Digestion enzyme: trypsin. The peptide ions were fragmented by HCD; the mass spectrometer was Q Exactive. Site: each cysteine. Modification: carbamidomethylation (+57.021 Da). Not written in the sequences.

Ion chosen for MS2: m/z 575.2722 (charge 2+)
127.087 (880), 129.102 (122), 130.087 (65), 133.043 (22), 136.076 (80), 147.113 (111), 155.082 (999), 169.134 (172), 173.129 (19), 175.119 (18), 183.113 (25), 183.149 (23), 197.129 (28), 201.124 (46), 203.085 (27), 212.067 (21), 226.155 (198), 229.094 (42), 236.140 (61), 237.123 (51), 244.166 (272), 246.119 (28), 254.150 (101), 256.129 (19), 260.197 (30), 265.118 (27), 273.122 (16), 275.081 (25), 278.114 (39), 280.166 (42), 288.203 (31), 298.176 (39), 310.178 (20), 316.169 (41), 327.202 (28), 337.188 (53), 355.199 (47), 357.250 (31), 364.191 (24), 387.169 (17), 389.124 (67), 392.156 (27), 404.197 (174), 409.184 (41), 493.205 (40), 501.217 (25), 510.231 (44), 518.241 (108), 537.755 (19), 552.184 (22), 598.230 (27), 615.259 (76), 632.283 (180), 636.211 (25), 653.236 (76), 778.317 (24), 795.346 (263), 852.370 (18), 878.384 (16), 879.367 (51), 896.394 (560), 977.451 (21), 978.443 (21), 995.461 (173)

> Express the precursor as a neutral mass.
The neutral mass is 1148.530 Da, from (m/z − 1.00728) × 2.

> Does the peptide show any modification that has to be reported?
No, there is none to report.

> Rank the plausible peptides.
GPVTYNNCPK - firm, 99%

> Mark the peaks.
147.11 y1; 244.17 y2; 404.20 y3; 518.24 y4; 632.28 y5; 795.35 y6; 896.39 y7; 995.46 y8; 155.08 b2; 254.15 b3; 355.20 b4; 129.10 y1-H2O; 130.09 y1-NH3; 387.17 y3-NH3; 501.22 y4-NH3; 615.26 y5-NH3; 778.32 y6-NH3; 878.38 y7-H2O; 879.37 y7-NH3; 977.45 y8-H2O; 978.44 y8-NH3; 537.76 y9-H2O++; 236.14 b3-H2O; 337.19 b4-H2O; 127.09 a2; 226.16 a3; 327.20 a4; 169.13 int PV-CO; 173.13 int VT-CO; 183.11 int VT-H2O; 197.13 int PV; 201.12 int VT; 229.09 int NN; 237.12 int TY-CO; 265.12 int TY; 275.08 int NC; 278.11 int YN; 280.17 int PVT-H2O; 298.18 int PVT; 389.12 int NNC; 392.16 int YNN; 493.21 int TYNN; 552.18 int YNNC; 133.04 imm(C(cam)); 136.08 imm(Y)

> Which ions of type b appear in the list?
b2, b3 and b4.

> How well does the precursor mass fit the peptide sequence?
With a calculated m/z of 575.2715, the error comes to +1.2 ppm.